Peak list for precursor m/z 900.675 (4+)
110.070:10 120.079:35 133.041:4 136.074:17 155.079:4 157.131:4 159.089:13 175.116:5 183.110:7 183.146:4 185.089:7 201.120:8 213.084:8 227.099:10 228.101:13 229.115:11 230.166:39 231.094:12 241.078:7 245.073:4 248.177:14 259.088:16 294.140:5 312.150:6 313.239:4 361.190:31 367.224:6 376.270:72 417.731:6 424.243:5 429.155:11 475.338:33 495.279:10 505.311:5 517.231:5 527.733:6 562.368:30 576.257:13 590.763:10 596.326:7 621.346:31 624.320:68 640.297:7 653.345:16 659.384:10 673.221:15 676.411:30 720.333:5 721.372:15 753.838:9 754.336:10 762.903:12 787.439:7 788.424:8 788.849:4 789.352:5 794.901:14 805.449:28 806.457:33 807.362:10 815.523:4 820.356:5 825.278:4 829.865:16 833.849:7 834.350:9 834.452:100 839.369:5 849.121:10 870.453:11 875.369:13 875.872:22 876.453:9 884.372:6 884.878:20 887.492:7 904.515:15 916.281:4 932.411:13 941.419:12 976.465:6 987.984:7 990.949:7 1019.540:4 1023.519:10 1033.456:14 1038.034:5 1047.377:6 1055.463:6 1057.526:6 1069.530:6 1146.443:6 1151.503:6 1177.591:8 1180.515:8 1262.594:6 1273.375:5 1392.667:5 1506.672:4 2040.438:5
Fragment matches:
- 110.070: imm H
- 133.041: imm C(cam)
- 183.110: internal-VT-H2O
- 185.089: internal-PS
- 201.120: internal-VT
- 213.084: internal-TE-H2O
- 227.099: internal-EP
- 229.115: internal-VE
- 230.166: tag ion
- 231.094: internal-TE
- 241.078: internal-EE-H2O
- 245.073: internal-ED
- 259.088: internal-EE
- 361.190: b5^2+
- 367.224: b1
- 376.270: y1
- 417.731: b6^2+
- 424.243: b2
- 429.155: internal-PSED
- 475.338: y2
- 495.279: b3
- 562.368: y3
- 596.326: a4
- 624.320: b4
- 659.384: y4-NH3
- 673.221: internal-PSEDEN(deam)
- 676.411: y4
- 721.372: b5
- 753.838: b12^2+
- 754.336: b12^2+ iso1
- 787.439: y5-H2O
- 788.424: y5-NH3
- 805.449: y5
- 806.457: a6
- 833.849: b13^2+
- 834.350: b13^2+ iso1
- 834.452: b6
- 875.369: b14-H2O^2+
- 875.872: b14-H2O^2+ iso1
- 884.372: b14^2+
- 887.492: y6-NH3
- 904.515: y6
- 932.411: b15-NH3^2+
- 1262.594: b10
- 1506.672: b12
Peptide candidates:
  (tmt)-HGAEPLPSEDEN(deam)C(cam)TLVEVTEEEVENSVK(tmt) (0.95)
Calculated monoisotopic mass: 3598.7238 Da; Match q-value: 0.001; Protein: Calcium/calmodulin-dependent protein kinase kinase 2 (Camkk2, Q8C078); Protein positions: 449-476; Observed mass: 3598.671 Da

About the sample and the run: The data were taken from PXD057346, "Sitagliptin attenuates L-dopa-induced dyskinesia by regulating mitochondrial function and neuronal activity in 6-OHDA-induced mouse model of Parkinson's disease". organism=Mus musculus. Sample conditions: run type: fraction series; material: striatum; mixed conditions: vehicle + L-dopa and sitagliptin + L-dopa; fraction: fraction 11. Protease used: trypsin. Instrument = Orbitrap Exploris 240; fragmentation = HCD.